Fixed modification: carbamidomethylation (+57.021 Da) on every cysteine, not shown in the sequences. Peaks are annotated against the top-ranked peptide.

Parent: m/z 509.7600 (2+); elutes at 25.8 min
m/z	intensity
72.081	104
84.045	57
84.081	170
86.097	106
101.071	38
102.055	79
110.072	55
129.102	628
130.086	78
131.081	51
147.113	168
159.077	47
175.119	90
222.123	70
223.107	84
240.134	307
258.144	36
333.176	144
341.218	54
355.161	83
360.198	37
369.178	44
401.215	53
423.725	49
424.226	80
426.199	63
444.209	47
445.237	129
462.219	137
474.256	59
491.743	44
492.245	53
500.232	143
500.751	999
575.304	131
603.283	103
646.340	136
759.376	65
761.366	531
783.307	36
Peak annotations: [(84.05, "imm(E-H2O)"), (84.08, "imm(K-NH3)"), (86.10, "imm(L/I)"), (102.06, "a1"), (129.10, "y1-H2O"), (130.09, "y1-NH3"), (147.11, "y1"), (240.13, "b2-H2O"), (258.14, "b2"), (333.18, "y3"), (355.16, "b3-H2O"), (426.20, "b4-H2O"), (444.21, "b4"), (445.24, "y8(2+)"), (462.22, "y4"), (500.75, "prec-H2O(2+)"), (575.30, "y5"), (646.34, "y6"), (761.37, "y7")]
Proposed sequence: EKDALEGEK, confident
Formula: C42H71N11O18; Calculated mass: 1017.4979 Da; Mass error: +7.4 ppm; From protein: Structural maintenance of chromosomes protein 4 (SMC4, Q9NTJ3); Position in protein: 294-302; Protein's organism: Homo sapiens; Neutral mass: 1017.505 Da; Order not fixed by the main ion series: G7-E8

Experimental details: The sample material stems from Homo sapiens. Experimental condition: material: glioblastoma cell line cells. The peptide ions were fragmented by HCD.